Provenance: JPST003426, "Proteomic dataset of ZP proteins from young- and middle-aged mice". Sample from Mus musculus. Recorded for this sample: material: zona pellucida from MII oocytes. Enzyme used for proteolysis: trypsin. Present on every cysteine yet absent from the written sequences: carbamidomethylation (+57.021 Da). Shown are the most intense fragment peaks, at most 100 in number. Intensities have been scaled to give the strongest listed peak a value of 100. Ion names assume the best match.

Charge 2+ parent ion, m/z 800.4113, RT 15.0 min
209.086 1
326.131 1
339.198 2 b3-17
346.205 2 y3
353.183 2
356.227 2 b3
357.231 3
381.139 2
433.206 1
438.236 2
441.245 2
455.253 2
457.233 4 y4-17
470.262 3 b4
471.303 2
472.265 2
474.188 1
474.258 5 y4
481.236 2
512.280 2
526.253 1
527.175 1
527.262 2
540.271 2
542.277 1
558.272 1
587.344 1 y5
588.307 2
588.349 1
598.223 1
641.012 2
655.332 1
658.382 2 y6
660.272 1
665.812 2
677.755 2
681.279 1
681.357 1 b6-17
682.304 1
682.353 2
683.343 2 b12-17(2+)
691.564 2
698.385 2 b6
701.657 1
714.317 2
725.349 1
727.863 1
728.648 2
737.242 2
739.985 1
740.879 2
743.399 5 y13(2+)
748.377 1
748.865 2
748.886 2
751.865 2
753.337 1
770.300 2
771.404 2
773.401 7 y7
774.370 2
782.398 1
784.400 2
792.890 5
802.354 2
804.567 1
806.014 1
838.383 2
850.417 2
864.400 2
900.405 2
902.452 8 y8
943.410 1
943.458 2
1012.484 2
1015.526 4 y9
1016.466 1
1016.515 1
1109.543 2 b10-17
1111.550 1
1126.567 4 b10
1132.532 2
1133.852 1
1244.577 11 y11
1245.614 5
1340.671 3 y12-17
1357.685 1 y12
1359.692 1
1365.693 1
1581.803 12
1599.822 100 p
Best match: NKLNDLEDALQQAK
Certainty: 0.99
Mods: none
Molecular formula: C67H114N20O25
Monoisotopic mass: 1598.8264 Da
Mass error: -11.5 ppm
Explained intensity: 57%
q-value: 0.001
From protein: Keratin, type II cytoskeletal 1 (KRT1, P04264)
Protein's organism: Homo sapiens
Residues whose order the peaks leave open: Q12-K14